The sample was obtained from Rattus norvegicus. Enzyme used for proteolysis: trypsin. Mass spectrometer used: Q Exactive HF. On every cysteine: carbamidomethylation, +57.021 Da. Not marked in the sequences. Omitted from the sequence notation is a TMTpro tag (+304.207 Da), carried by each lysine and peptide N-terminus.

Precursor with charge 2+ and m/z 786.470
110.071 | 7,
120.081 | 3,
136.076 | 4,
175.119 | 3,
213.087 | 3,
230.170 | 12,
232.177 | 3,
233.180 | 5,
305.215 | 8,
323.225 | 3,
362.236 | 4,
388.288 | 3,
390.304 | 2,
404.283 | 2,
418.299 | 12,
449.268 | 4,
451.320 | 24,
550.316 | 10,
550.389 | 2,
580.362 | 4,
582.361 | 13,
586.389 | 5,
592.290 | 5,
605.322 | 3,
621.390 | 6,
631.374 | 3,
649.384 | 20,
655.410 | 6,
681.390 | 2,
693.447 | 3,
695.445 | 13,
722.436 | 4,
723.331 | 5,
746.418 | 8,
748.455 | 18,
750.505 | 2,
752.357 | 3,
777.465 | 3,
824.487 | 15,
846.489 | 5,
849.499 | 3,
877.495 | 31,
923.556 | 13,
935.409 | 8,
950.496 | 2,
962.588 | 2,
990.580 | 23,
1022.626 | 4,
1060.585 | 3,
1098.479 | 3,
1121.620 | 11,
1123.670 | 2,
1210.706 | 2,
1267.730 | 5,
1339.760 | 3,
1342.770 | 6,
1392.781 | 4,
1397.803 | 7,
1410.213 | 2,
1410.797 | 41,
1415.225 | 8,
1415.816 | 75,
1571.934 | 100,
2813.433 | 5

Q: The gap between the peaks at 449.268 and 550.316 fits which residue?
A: Difference 101.048, in line with threonine (T) (residue mass 101.048).

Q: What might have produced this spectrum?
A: GSTVVELMK
Match confidence: very high
Other candidates: none

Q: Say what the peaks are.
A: 305.215 (cleaved tag); 362.236 (b1); 449.268 (b2); 451.320 (y1); 550.316 (b3); 582.361 (y2); 621.390 (a4); 631.374 (b4-H2O); 649.384 (b4); 695.445 (y3); 748.455 (b5); 777.465 (precursor-H2O 2+); 824.487 (y4); 849.499 (a6); 877.495 (b6); 923.556 (y5); 962.588 (a7); 990.580 (b7); 1022.626 (y6); 1121.620 (b8); 1123.670 (y7); 1210.706 (y8); 1571.934 (precursor)